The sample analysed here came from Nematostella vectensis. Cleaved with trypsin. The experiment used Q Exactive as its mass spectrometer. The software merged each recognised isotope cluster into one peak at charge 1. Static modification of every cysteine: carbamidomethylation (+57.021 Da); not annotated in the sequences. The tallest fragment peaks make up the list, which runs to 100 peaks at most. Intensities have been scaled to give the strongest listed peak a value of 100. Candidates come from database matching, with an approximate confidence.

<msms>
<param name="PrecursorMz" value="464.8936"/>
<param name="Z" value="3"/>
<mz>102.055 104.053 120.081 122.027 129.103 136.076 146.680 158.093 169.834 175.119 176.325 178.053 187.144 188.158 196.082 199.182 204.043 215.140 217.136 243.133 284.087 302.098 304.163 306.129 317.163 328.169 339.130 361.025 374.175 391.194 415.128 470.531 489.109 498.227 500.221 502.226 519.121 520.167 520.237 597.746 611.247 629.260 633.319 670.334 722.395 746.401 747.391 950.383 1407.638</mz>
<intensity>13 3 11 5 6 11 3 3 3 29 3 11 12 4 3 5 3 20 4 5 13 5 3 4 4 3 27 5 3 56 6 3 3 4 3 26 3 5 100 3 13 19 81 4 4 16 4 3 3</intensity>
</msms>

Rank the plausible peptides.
{"EGDMLTLLESER": "confident"}

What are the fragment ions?
102.055 (a1), 104.053 (imm M), 158.093 (y1-NH3), 175.119 (y1), 187.144 (LT-CO internal), 215.140 (LT internal), 243.133 (LE internal), 284.087 (b3-H2O), 302.098 (b3), 304.163 (y2), 317.163 (y5^2+), 391.194 (y3), 415.128 (b4-H2O), 502.226 (y4-H2O), 520.237 (y4), 629.260 (b6-H2O), 633.319 (y5), 746.401 (y6)